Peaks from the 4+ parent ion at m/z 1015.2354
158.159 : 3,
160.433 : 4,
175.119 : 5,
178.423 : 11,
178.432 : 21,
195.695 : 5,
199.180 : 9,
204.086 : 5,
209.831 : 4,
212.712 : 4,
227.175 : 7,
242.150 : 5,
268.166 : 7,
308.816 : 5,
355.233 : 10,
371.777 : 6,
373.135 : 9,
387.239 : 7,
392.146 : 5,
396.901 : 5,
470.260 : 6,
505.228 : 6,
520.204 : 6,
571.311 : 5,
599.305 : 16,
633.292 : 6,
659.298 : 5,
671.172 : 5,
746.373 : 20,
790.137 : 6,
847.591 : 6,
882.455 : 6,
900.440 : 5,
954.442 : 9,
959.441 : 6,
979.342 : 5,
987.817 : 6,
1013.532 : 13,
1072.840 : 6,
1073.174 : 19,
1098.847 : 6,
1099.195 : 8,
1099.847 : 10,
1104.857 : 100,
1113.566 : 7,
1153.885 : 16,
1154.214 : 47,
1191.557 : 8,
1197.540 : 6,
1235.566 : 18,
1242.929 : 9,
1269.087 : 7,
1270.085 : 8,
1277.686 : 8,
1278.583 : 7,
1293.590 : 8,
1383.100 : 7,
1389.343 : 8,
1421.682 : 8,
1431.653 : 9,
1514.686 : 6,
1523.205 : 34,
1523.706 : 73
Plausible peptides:
1) LLQDEFPGIPSPLDAAVEC[Carbamidomethyl]HRGEC[Carbamidomethyl]QAEGVLFFQGDR (confidence 0.90)
Chemical formula: C177H269N49O57S2
Mass error: +0.7 ppm
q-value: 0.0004
Source protein: Hemopexin (HPX, P02790)
Location: 131-166
Precursor neutral mass: 4056.912 Da
Order taken from the database: P7-G8, P10-S11, P12-A16, V17-V29, L30-D35
Fragment assignments:
175.12 → y1
882.46 → y7
1197.54 → y20++
954.44 → y25+++
1523.21 → y27++
1104.86 → y30+++
1153.89 → y31+++
227.18 → b2
355.23 → b3
470.26 → b4
599.31 → b5
746.37 → b6
900.44 → b8
1013.53 → b9
1514.69 → y27-NH3++
199.18 → a2
571.31 → a5
242.15 → int(AAV)
268.17 → int(PGI)
373.14 → int(QDE)
392.15 → int(DEF)
520.20 → int(QDEF)
1154.21 → y31+++ iso1
1523.71 → y27++ iso1

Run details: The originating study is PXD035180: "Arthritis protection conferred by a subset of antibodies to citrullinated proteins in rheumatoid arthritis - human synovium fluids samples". The sample was prepared from Homo sapiens. The sample: material: synovial fluid, immunoprecipitated; clinical group: rheumatoid arthritis. Digested with trypsin. Fragmentation was carried out by HCD, with Orbitrap Fusion Lumos as the instrument.